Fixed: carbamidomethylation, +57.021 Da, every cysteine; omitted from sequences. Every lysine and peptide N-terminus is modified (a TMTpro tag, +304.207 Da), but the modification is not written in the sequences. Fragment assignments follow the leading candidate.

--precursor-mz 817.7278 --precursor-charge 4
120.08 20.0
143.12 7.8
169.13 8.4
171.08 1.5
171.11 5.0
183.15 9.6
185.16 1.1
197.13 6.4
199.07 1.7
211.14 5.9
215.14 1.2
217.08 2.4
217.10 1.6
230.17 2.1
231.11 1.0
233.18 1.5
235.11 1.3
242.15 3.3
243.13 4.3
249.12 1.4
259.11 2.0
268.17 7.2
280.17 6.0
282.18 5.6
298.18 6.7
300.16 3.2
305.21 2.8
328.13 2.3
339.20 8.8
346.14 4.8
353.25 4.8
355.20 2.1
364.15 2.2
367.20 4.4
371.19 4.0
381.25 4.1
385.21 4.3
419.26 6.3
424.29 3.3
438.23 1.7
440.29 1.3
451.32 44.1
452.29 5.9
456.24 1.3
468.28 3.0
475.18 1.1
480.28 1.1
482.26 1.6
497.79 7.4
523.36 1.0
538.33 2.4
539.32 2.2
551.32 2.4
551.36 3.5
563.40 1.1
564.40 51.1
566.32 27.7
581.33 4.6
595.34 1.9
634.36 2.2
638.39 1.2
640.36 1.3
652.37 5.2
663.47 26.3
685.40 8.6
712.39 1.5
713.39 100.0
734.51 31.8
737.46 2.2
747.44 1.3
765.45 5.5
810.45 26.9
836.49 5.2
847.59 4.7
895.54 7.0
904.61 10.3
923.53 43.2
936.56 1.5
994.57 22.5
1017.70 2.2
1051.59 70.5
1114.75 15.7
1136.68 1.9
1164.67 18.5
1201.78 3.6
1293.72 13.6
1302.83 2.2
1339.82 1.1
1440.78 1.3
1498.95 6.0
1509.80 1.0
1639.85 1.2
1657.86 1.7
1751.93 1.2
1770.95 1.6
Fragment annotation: 451.32 -> y1 +K, 564.40 -> y2 +I, 663.47 -> y3 +V, 734.51 -> y4 +A, 847.59 -> y5 +I, 904.61 -> y6 +G, 1017.70 -> y7 +L, 1114.75 -> y8 +P, 1201.78 -> y9 +S, 1302.83 -> y10 +T, 1498.95 -> y12 +PV, 419.26 -> b1 +N, 566.32 -> b2 +F, 713.39 -> b3 +F, 810.45 -> b4 +P, 923.53 -> b5 +I, 994.57 -> b6 +A, 1051.59 -> b7 +G, 1164.67 -> b8 +L, 1293.72 -> b9 +E, 1440.78 -> b10 +F, 1509.80 -> b11-H2O, 1751.93 -> b13-H2O, 538.33 -> a2, 685.40 -> a3, 895.54 -> a5, 1136.68 -> a8, 143.12 -> int(GL-CO), 169.13 -> int(PV-CO), 171.11 -> int(GL), 183.15 -> int(PI-CO), 197.13 -> int(PV), 199.07 -> int(SE-H2O), 211.14 -> int(PI), 215.14 -> int(LE-CO), 217.08 -> int(SE), 217.10 -> int(FS-H2O), 235.11 -> int(FS), 242.15 -> int(IAG), 243.13 -> int(LE), 268.17 -> int(PLG), 280.17 -> int(PVT-H2O), 282.18 -> int(PIA), 298.18 -> int(PVT), 300.16 -> int(GLE), 339.20 -> int(PIAG), 346.14 -> int(EFS-H2O), 355.20 -> int(SPLG), 364.15 -> int(EFS), 371.19 -> int(AGLE), 381.25 -> int(PLGI), 385.21 -> int(PVTS), 452.29 -> int(PIAGL), 482.26 -> int(PVTSP), 551.36 -> int(PLGIAV), 581.33 -> int(PIAGLE), 595.34 -> int(PVTSPL), 120.08 -> imm F, 305.21 -> intact tag
Peptide call: NFFPIAGLEFSELPVTSPLGIAVIK
P(correct): 99%
Also possible: -
Mods: only the fixed ones | Formula: C144[13C]14H249N29[15N]4O40 | Theoretical neutral mass: 3266.8816 Da | Explained intensity: 90% | Bond coverage: 21 of 24 | Taxon: Rattus norvegicus | Measured neutral mass: 3266.882 Da | Stretches of unproven order: S11-L13, P14-V15

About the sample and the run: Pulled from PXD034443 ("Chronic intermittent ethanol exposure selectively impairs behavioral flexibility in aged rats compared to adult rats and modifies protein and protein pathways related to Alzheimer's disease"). Origin (species): Rattus norvegicus. Sample details: material: hippocampus; time: aged (70 weeks old at start); tmt mix: ethanol gavage and water gavage rats; fraction: 20. The proteins underwent trypsin digestion. Instrument | Q Exactive HF.